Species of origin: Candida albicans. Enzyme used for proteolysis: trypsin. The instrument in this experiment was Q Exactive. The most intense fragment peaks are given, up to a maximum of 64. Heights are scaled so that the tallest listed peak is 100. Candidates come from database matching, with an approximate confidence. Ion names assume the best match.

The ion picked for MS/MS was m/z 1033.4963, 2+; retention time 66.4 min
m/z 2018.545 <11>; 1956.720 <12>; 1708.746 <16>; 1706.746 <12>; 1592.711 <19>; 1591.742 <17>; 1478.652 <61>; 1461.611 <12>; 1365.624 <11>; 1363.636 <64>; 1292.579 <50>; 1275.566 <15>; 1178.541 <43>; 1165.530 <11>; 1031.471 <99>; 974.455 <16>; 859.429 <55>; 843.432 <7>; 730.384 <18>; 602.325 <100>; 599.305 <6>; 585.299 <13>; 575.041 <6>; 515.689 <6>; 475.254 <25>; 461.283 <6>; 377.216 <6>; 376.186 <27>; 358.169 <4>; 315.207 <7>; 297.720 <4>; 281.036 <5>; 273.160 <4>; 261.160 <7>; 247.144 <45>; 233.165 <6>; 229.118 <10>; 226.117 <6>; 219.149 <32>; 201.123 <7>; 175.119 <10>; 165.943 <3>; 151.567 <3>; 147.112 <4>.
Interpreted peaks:
y1	175.119
LD-CO internal	201.123
a2	219.149
QP internal	226.117
LD internal	229.118
FL-CO internal	233.165
b2	247.144
FL internal	261.160
FLD internal	376.186
y3	377.216
b4	475.254
y5-NH3	585.299
y5	602.325
y6	730.384
y7	859.429
y8	974.455
y9	1031.471
y10	1178.541
y11-NH3	1275.566
y11	1292.579
y12	1363.636
y13-NH3	1461.611
y13	1478.652
y14	1591.742
y15	1706.746
Candidates:
- VFLDIDANFGDEQPQTTR (99%)
Modified residues: none
Chemical formula: C90H136N24O32
Mass error: +1.4 ppm
Matched intensity: 84%
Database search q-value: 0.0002
Organism: Candida albicans
Order taken from the database: V1-F2, P14-Q15